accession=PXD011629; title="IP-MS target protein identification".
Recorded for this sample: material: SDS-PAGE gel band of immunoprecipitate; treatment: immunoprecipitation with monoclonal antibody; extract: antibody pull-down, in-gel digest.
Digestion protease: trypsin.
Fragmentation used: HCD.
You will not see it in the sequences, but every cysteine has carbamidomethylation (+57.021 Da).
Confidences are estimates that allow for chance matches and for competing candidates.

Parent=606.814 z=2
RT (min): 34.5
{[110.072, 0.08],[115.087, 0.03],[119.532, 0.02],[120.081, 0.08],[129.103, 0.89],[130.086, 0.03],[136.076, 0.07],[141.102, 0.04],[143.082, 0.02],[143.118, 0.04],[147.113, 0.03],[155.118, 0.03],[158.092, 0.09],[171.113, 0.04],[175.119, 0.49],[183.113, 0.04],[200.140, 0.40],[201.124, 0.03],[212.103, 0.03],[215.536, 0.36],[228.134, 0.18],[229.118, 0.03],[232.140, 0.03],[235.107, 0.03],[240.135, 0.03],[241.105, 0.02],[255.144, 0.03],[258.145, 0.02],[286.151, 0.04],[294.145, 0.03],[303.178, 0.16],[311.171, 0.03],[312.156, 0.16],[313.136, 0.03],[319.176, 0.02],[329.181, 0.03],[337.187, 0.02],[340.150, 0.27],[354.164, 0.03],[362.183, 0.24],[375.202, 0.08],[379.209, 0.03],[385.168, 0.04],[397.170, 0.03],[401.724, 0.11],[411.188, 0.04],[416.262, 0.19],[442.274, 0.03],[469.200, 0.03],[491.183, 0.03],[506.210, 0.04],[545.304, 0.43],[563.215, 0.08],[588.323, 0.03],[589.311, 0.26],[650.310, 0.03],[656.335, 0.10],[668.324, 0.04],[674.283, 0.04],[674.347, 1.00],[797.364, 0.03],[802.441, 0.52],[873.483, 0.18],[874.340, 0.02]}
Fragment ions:
175.119,y1 +R
303.178,y2 +Q
416.262,y3 +I
545.304,y4 +E
674.347,y5 +E
802.441,y6 +K
401.724,y6++
873.483,y7 +A
340.150,b3 +(pyro)-QDL
411.188,b4 +A
668.324,b6 +KE
797.364,b7 +E
158.092,y1-NH3
286.151,y2-NH3
656.335,y5-H2O
650.310,b6-H2O
312.156,a3
200.140,internal AK
201.124,internal DL-CO
229.118,internal DL
240.135,internal KE-H2O
258.145,internal KE
311.171,internal AKE-H2O
329.181,internal AKE
Plausible peptides: {"(pyro)-QDLAKEEIQR": "firm"}
Chemical formula: C51H85N15O19 | Intensity explained: 58% | Backbone bonds with an ion: 7 of 9 | Protein match: Nuclear pore complex protein Nup88 (NUP88, Q99567) | Location: 580-589 | Order not shown by the fragments: Q1-L3